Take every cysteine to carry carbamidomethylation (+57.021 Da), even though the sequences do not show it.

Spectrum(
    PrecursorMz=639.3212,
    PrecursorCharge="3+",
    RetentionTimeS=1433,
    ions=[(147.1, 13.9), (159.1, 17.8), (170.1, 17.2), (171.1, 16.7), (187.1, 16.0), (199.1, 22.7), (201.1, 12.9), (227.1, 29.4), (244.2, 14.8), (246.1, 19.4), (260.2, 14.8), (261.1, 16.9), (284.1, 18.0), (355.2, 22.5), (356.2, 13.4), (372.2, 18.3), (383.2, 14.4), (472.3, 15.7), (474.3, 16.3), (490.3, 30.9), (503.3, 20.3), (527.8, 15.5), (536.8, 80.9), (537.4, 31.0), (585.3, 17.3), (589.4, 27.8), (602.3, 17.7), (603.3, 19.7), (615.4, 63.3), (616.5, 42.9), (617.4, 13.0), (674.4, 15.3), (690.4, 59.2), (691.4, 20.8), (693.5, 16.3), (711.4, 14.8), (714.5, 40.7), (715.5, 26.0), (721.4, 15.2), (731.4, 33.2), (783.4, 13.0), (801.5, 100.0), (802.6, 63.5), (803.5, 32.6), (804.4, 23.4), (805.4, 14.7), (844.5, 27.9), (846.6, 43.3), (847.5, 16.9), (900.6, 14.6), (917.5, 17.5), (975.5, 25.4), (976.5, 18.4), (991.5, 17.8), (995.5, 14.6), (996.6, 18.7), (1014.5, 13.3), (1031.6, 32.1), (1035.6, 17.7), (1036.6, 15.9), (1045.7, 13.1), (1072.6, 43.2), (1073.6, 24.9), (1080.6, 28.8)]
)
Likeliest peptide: MQDQVEIPEGVTVTQNK
Reliability: high, 99%
Modified residues: none | Calculated monoisotopic mass: 1914.9357 Da | Explained intensity: 38% | Protein: Large ribosomal subunit protein uL6 (rpl6, A9A5H9) | Location: 9-25
Annotation: {"y1+": 147.1, "y2+": 261.1, "y4+": 490.3, "y5+": 589.4, "y6+": 690.4, "y8+": 846.6, "y9+": 975.5, "y10+": 1072.6, "y10++": 536.8, "b2+": 260.2, "b4+": 503.3, "b5+": 602.3, "b6+": 731.4, "b7+": 844.5, "y2-NH3+": 244.2, "y3-NH3+": 372.2, "y4-H2O+": 472.3, "b5-NH3+": 585.3, "y6+ isotope": 691.4, "y8+ isotope": 847.5, "y9+ isotope": 976.5, "y10+ isotope": 1073.6}

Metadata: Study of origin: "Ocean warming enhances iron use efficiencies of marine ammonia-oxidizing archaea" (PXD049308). Taxon: Nitrosopumilus maritimus SCM1. The sample: strain: SCM1; material: whole cells; medium: trace metal clean medium with 1 mM ammonia. Digestion protease: trypsin. Spectra from Orbitrap Fusion. Low-resolution MS/MS; allow 0.5 m/z on fragment masses.